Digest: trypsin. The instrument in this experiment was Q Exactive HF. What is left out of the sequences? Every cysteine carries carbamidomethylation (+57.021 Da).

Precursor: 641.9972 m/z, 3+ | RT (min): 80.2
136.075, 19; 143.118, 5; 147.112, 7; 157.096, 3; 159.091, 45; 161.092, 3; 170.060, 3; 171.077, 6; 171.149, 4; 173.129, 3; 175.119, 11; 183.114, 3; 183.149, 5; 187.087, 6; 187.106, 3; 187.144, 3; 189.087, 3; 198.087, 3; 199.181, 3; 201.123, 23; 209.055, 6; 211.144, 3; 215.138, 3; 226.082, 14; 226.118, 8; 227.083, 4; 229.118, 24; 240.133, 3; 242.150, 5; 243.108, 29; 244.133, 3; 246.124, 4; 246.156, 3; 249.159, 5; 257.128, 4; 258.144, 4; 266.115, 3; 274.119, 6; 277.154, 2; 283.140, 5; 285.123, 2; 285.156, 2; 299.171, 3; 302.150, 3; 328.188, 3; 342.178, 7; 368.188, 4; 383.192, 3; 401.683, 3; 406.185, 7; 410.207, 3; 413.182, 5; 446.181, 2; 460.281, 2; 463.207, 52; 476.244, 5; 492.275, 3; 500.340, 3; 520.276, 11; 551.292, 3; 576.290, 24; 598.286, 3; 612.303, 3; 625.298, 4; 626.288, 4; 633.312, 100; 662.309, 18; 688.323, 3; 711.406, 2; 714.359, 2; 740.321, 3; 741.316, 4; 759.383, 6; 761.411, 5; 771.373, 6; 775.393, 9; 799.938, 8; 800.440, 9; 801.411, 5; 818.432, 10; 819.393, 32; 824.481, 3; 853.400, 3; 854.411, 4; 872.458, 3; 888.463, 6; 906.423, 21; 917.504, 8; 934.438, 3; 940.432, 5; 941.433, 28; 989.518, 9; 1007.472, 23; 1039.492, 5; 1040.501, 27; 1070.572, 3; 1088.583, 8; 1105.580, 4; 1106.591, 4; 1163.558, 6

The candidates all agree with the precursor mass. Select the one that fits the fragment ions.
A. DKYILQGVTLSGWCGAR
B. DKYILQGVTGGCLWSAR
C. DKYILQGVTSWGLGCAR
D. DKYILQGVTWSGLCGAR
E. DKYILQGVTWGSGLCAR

C.

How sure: 0.99
Labelled peaks: [(136.075, "imm Y"), (157.096, "internal GV"), (159.091, "imm W"), (161.092, "internal TS-28"), (171.077, "internal TS-18"), (173.129, "internal VT-28"), (175.119, "y1"), (183.114, "internal VT-18"), (189.087, "internal TS"), (201.123, "internal VT"), (226.118, "b2-18"), (240.133, "internal GVT-18"), (242.150, "internal LQ"), (244.133, "b2"), (246.124, "internal SW-28"), (246.156, "y2"), (249.159, "internal YI-28"), (258.144, "internal GVT"), (274.119, "internal SW"), (277.154, "internal YI"), (285.156, "internal QGV"), (299.171, "internal LQG"), (401.683, "y7-17(2+)"), (406.185, "y3"), (446.181, "y4-17"), (463.207, "y4"), (520.276, "b4"), (576.290, "y5"), (633.312, "y6"), (761.411, "b6"), (801.411, "b7-17"), (818.432, "b7"), (819.393, "y7"), (906.423, "y8"), (917.504, "b8"), (1007.472, "y9"), (1105.580, "b10"), (1106.591, "b10 M+1"), (1163.558, "y11")]